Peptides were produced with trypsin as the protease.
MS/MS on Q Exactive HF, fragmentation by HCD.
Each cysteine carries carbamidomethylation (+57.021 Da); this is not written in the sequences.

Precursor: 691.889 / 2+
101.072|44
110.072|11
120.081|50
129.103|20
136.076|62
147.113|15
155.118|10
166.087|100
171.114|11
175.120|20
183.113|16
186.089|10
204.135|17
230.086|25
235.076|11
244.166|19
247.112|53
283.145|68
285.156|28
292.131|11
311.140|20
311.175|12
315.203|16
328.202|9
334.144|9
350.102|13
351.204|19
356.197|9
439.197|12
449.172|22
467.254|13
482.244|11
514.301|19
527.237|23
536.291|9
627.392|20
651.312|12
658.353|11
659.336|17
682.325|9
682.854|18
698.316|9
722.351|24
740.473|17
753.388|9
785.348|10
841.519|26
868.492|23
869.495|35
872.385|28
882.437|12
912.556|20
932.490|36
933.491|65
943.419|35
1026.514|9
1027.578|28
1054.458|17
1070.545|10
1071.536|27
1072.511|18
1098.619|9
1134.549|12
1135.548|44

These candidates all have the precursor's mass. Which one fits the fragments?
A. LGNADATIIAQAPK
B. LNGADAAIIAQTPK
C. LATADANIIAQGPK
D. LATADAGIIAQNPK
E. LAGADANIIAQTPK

A.

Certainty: confident
Peak annotations:
imm Q: 101.072
y10: 1027.578
b3: 285.156
y8: 841.519
y1-H2O: 129.103
y9: 912.556
y6: 627.392
y2: 244.166
y5: 514.301
y7: 740.473
y3: 315.203
y1: 147.113
b2: 171.114
b4: 356.197
y11: 1098.619
a4: 328.202
Further peaks fit a co-eluting peptide: VM[+15.9949]SDPIADM[+15.9949]LTR (2+, m/z 690.83): y1 175.120, b2 247.112, b3 334.144, b4 449.172, y4 536.291, y5 651.312, y6 722.351, y8 932.490, y10 1134.549